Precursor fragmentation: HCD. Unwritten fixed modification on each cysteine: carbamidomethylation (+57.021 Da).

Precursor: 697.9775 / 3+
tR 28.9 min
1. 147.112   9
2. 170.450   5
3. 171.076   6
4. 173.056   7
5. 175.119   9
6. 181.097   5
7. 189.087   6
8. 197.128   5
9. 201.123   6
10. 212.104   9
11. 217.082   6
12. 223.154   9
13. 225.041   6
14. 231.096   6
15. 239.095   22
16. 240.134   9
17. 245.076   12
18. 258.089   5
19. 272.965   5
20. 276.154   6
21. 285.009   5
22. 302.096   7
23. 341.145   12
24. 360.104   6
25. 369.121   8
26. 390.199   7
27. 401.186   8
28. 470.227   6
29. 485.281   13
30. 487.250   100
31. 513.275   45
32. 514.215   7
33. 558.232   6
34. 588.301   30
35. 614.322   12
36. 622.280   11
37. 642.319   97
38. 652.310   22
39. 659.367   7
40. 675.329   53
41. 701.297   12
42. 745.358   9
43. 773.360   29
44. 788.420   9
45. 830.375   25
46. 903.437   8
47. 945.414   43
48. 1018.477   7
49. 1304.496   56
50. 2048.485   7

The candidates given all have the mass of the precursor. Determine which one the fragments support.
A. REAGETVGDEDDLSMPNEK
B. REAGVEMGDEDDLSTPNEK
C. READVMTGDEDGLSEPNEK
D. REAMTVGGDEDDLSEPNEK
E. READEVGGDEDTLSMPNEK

B, peptide REAGVEMGDEDDLSTPNEK.

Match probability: 0.99
Peak annotations: 147.112 (y1) | 171.076 (ST-H2O internal) | 173.056 (GD internal) | 189.087 (ST internal) | 201.123 (LS internal) | 212.104 (PN internal) | 217.082 (DE-CO internal) | 245.076 (DE internal) | 276.154 (y2) | 302.096 (GDE internal) | 341.145 (PNE internal) | 360.104 (DED internal) | 390.199 (y3) | 470.227 (y4-NH3) | 485.281 (a5) | 487.250 (y4) | 513.275 (b5) | 588.301 (y5) | 614.322 (a6) | 642.319 (b6) | 675.329 (y6) | 773.360 (b7) | 788.420 (y7) | 830.375 (b8) | 903.437 (y8) | 945.414 (b9) | 1018.477 (y9) | 1304.496 (b12)